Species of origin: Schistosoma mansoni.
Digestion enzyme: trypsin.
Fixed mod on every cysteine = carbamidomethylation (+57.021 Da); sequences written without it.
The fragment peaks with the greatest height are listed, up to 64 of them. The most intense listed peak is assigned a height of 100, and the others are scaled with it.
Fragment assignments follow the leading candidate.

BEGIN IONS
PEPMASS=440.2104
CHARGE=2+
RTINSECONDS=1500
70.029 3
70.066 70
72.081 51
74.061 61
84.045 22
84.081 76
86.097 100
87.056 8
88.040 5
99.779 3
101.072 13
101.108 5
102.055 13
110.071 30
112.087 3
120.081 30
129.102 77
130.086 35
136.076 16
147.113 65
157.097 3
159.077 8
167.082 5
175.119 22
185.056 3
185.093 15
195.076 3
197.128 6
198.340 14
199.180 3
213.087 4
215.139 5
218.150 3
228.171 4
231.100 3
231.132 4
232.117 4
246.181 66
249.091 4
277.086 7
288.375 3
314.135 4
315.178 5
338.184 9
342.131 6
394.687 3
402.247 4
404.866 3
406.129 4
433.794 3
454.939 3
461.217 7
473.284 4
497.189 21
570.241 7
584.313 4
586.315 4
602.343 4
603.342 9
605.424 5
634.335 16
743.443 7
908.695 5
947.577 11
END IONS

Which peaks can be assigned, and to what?
y(1) = 147.11; y(2) = 246.18; y(5) = 603.34; b(2) = 277.09; b(3) = 406.13; y(1)-H2O = 129.10; y(1)-NH3 = 130.09; y(2)-H2O = 228.17; y(5)-NH3 = 586.32; b(2)-CH4SO = 213.09; b(3)-CH4SO = 342.13; b(5)-CH4SO = 570.24; a(2) = 249.09; V immonium = 72.08; E-H2O immonium = 84.05; K-NH3 immonium = 84.08; L/I immonium = 86.10; D immonium = 88.04; K immonium = 101.11; E immonium = 102.06

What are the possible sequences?
M[Oxidation]EELDVK, good, 90%

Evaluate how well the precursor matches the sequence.
Taking 440.2100 as the calculated m/z, the error equals +0.8 ppm.

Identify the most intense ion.
It is L/I immonium at m/z 86.097: the immonium ion of leucine or isoleucine.